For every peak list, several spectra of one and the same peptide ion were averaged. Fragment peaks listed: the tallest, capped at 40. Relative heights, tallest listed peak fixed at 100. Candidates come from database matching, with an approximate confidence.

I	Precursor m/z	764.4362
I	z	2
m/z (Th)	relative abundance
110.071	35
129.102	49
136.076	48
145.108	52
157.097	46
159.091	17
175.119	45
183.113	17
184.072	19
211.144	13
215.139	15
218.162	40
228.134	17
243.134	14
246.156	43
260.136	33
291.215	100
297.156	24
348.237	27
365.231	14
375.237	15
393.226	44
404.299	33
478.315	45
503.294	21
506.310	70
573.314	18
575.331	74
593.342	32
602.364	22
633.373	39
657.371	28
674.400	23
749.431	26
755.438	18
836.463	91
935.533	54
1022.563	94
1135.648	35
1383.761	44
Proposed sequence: [iTRAQ4plex]-TFLSVSFVQSLR
Confidence in the match: firm, 99%
Alternative assignments: none
Modified residues: an iTRAQ 4-plex tag on the N-terminus
Chemical formula: C68[13C]3H114N17[15N]O19
Matched intensity: 59%
Order taken from the database: S10-L11
Peak labels:
1022.563 → y9
836.463 → y7
575.331 → b4-18
506.310 → b3
935.533 → y8
145.108 → whole tag
478.315 → a3
175.119 → y1
393.226 → b2
246.156 → b1
218.162 → a1
1135.648 → y10
593.342 → b4
749.431 → y6
674.400 → b5-18
602.364 → y5
503.294 → y4
755.438 → precursor-18^2+
228.134 → VQ internal
375.237 → y3
365.231 → a2

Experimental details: Sample origin: Plasmodium falciparum. The experiment used HCD for fragmentation.